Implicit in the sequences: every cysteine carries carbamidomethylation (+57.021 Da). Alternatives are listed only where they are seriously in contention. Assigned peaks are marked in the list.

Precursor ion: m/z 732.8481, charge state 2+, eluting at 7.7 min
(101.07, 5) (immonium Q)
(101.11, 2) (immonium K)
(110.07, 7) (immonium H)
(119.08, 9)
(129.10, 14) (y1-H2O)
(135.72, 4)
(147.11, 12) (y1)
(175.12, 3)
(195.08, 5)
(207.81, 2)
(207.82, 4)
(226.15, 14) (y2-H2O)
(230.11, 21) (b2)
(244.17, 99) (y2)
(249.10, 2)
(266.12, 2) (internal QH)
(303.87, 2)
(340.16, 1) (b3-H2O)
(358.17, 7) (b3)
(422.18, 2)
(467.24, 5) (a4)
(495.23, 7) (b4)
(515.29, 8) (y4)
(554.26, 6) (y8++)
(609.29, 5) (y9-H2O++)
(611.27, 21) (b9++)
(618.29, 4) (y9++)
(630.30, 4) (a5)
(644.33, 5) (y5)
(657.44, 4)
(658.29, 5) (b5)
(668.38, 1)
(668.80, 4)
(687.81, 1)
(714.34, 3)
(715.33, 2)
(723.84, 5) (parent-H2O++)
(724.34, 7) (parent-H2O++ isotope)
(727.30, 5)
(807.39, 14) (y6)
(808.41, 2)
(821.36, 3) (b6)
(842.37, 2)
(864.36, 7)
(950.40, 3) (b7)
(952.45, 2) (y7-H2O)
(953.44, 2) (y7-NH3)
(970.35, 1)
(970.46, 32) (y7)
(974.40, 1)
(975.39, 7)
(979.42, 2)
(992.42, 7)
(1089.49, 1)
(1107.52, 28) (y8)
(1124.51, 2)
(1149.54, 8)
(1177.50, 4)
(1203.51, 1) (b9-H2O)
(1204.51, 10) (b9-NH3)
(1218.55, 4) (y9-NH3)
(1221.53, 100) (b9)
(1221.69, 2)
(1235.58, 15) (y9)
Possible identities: {"TQQHYYERDPK": "99%"}
Elemental formula: C64H93N19O21
Backbone bonds with an ion: 8 of 10
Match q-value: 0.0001
From protein: Glycogen phosphorylase, brain form (PYGB, P11216)
Position in protein: 71-81
Protein's organism: Homo sapiens
Observed mass: 1463.682 Da
Order taken from the database: T1-Q2, R8-D9

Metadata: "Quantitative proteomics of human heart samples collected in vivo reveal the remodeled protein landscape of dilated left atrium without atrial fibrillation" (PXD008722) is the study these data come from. Organism: Homo sapiens. The sample: material: right atrium biopsy; clinical group: mitral valve regurgitation; fraction: 10. The proteins were cleaved with trypsin. Tandem mass spectra were obtained on Q Exactive by means of HCD fragmentation.